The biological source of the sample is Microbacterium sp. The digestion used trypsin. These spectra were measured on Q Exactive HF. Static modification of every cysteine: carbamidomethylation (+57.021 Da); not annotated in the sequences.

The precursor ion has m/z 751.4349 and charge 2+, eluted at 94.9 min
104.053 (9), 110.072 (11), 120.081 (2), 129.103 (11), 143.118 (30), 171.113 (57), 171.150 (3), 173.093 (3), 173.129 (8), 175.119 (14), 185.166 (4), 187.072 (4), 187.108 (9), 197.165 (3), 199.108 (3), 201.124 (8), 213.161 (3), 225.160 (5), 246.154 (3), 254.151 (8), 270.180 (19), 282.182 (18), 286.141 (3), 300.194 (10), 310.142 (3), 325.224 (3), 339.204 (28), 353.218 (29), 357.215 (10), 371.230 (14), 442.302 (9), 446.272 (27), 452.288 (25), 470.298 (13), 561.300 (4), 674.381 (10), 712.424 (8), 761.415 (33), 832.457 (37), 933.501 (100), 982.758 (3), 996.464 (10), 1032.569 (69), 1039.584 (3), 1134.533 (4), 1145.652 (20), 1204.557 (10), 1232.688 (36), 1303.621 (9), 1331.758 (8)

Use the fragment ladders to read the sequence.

Precursor record: m/z 751.4349 | charge 2+ | neutral mass 1500.855 Da.

The y series is read from the C-terminus and starts from water plus a proton (19.018):
y1 175.119: +156.101 = R
y2 246.154: +71.035 = A
y4 446.272: +200.118 = a gap, perhaps L/I + S, or T + V
y5 561.300: +115.028 = D
y6 674.381: +113.081 = L/I
y7 761.415: +87.034 = S
y8 832.457: +71.042 = A
y9 933.501: +101.044 = T
y10 1032.569: +99.068 = V
y11 1145.652: +113.083 = L/I
y12 1232.688: +87.036 = S
y13 1331.758: +99.070 = V
Taking the last y ion from MH+ leaves 170.10 = a gap, perhaps A + V, or G + L/I

With a proton (1.007) as the starting point, the b ladder from the N-terminus reads:
b2 171.113: +170.106 = a gap, perhaps A + V, or G + L/I
b3 270.180: +99.067 = V
b4 357.215: +87.035 = S
b5 470.298: +113.083 = L/I

Result: (170.106 Da)VSLVTASLD(200.118 Da)AR, incomplete where a mass is shown. I and L are not distinguished.

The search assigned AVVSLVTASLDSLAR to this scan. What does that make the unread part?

170.106: AV, 170.106 by calculation
200.118: SL, 200.116 by calculation
Total: 1500.851 Da calculated, 1500.855 Da from the precursor.

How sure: secure
Explained peaks:
| m/z | ion |
|---|---|
| 143.118 | a2 |
| 171.113 | b2 |
| 173.093 | int. TA |
| 173.129 | int. SL-CO |
| 175.119 | y1 |
| 185.166 | int. LV-CO |
| 187.108 | int. VS |
| 201.124 | int. SL |
| 213.161 | int. LV |
| 246.154 | y2 |
| 270.180 | b3 |
| 282.182 | int. VSL-H2O |
| 300.194 | int. VSL |
| 339.204 | b4-H2O |
| 357.215 | b4 |
| 442.302 | a5 |
| 446.272 | y4 |
| 452.288 | b5-H2O |
| 470.298 | b5 |
| 561.300 | y5 |
| 674.381 | y6 |
| 761.415 | y7 |
| 832.457 | y8 |
| 933.501 | y9 |
| 1032.569 | y10 |
| 1145.652 | y11 |
| 1232.688 | y12 |
| 1331.758 | y13 |